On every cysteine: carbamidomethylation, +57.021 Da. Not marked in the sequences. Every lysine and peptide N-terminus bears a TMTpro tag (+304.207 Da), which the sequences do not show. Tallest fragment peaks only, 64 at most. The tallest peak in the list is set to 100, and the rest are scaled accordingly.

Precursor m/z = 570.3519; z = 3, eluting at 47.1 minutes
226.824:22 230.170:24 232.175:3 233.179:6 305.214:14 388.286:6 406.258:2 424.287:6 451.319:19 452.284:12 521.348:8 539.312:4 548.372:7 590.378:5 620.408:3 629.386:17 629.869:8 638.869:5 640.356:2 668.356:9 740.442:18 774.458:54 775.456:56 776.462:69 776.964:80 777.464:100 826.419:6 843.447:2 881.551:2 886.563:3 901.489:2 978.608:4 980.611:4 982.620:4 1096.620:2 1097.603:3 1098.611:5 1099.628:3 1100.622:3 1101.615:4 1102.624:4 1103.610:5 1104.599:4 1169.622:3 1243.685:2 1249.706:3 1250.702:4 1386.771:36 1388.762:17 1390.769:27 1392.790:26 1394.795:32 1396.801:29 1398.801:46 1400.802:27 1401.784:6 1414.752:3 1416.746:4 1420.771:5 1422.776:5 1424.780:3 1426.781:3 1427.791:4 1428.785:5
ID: FSESAKK
Estimated confidence: fairly high
PTMs: only the fixed ones
Chemical formula: C59[13C]21H132N12[15N]6O21
Intensity explained: 12%
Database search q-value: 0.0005
From protein: Large ribosomal subunit protein uL15 (rplO, Q6MJ31)
Protein positions: 126-132
Organism: Bdellovibrio bacteriovorus
Measured neutral mass: 1708.034 Da
Order not fixed by the main ion series: S4-A5
Matched peaks:
451.319,y1
629.386,y6^2
305.214,intact tag
452.284,b1
668.356,b3
629.869,b6^2
521.348,y4^2
826.419,b5
424.287,a1
539.312,b2
640.356,a3

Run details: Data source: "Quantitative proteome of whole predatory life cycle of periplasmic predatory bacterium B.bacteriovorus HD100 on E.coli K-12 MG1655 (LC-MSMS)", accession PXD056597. Species of origin: Bdellovibrio bacteriovorus HD100. Sample details: strain: HD100 and K-12 MG1655; material: cell pellet; genotype: wild type; medium: Ca/HEPES buffer. Protease: trypsin. Spectra from Orbitrap Fusion Lumos.